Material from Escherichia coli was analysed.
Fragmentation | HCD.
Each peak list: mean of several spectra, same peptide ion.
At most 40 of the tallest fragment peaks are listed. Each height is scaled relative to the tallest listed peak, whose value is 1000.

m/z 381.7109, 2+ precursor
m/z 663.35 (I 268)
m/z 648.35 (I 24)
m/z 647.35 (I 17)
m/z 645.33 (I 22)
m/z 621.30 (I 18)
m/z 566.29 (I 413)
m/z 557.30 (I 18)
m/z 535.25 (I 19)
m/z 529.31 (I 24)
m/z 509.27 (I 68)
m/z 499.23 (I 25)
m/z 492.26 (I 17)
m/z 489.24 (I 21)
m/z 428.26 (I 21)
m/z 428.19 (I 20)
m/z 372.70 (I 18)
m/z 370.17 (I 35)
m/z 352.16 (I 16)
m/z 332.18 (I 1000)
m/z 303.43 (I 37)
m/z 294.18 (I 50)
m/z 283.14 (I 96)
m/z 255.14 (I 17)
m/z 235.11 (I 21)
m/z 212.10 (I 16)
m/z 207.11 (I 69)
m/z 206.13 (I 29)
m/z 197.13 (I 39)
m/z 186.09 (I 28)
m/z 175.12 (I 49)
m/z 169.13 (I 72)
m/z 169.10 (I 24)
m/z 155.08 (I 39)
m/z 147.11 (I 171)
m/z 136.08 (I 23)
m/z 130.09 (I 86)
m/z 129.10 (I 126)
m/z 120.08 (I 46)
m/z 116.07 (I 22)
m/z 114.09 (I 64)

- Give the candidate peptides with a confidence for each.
  VPGGASFK (0.99)

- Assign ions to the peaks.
  * 120.08 = F immonium
* 129.10 = y1-H2O
* 130.09 = y1-NH3
* 147.11 = y1
* 155.08 = int. PG
* 169.13 = a2
* 186.09 = int. GGA
* 197.13 = b2
* 207.11 = int. SF-CO
* 212.10 = int. PGG
* 235.11 = int. SF
* 255.14 = y5++
* 283.14 = int. PGGA
* 294.18 = y2
* 332.18 = y7++
* 370.17 = int. PGGAS
* 372.70 = precursor-H2O++
* 509.27 = y5
* 566.29 = y6
* 645.33 = y7-H2O
* 663.35 = y7